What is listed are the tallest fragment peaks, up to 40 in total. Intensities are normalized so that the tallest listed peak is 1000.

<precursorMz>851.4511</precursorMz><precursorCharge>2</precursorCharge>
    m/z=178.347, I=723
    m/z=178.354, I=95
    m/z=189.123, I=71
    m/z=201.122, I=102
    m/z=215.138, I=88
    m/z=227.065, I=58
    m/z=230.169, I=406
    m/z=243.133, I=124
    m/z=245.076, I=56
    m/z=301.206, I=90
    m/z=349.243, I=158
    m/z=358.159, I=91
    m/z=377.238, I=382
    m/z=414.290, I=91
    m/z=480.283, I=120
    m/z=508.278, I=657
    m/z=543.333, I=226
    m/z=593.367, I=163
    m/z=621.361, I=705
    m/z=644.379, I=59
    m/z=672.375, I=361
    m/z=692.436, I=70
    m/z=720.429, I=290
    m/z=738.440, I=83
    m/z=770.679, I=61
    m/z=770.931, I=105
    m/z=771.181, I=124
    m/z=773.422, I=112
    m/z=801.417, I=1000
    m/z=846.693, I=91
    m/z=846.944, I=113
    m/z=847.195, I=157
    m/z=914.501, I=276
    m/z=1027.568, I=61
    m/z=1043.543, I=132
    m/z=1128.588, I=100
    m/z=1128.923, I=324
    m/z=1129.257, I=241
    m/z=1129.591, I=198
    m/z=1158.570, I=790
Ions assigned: y(2) = 189.123, whole tag = 230.169, b(1) = 301.206, internal LED = 358.159, b(2) = 414.290, b(3) = 543.333, a(4) = 644.379, b(4) = 672.375, a(5) = 773.422, b(5) = 801.417, b(6) = 914.501, b(7) = 1043.543, b(8) = 1158.570
Sequences that fit: {"[TMT6plex]-ALEEELEDLELGL": "99%"}
Modified residues: a TMT 6/10/11-plex tag on the N-terminus
Calculated monoisotopic mass: 1700.8923 Da
Explained intensity: 40%
Bonds covered: 9 of 12
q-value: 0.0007
From protein: Partner of Y14 and mago (PYM1, Q9BRP8)
Residues: 192-204
Organism: Homo sapiens
Order not fixed by the main ion series: L9-L11, G12-L13

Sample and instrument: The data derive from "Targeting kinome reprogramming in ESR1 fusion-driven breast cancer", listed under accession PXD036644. Species listed for the study: Homo sapiens and Mus musculus. Experimental condition: material: patient-derived xenograft tumor; clinical group: ER-positive breast cancer; fraction: 05. Peptides were produced with trypsin as the protease. Tandem mass spectra were obtained on LTQ Orbitrap by means of HCD fragmentation.